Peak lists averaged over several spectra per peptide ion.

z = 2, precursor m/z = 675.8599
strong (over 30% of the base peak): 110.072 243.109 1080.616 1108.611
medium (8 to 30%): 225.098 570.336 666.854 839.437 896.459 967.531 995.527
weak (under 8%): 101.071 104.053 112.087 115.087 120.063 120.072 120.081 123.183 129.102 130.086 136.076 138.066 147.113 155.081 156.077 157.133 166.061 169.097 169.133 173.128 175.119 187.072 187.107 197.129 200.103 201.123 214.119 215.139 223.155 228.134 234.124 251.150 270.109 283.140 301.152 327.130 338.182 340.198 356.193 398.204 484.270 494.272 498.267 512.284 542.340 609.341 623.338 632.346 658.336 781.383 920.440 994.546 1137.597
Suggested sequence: GGVSLRPGDGVIHS
Estimated probability: 0.99
Mods: none
Molecular formula: C57H95N19O19
Bond coverage: 8 of 13
From protein: Aconitate hydratase B (acnB, P36683)
Taxon: Escherichia coli
Residues the ladder does not order: G1-V3, L5-R6, P7-D9
Interpreted peaks:
110.072,H immonium
243.109,y2
1080.616,a12
1108.611,b12
225.098,y2-H2O
995.527,b11
839.437,b9
967.531,a11
896.459,b10
666.854,p-H2O^2
570.336,b6
251.150,int. IH
623.338,b13^2
356.193,y3
781.383,y8
338.182,y3-H2O
512.284,y5
201.123,int. SL
301.152,b4
498.267,b11^2
223.155,int. IH-CO
173.128,int. SL-CO
214.119,b3
283.140,b4-H2O
155.081,int. PG
187.107,int. VS
542.340,a6
1137.597,y11
169.097,int. VS-H2O
327.130,int. PGDG
112.087,R-NH3 immonium
494.272,y5-H2O
270.109,int. PGD

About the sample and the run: Source organism: Escherichia coli. Fragmentation mode: HCD.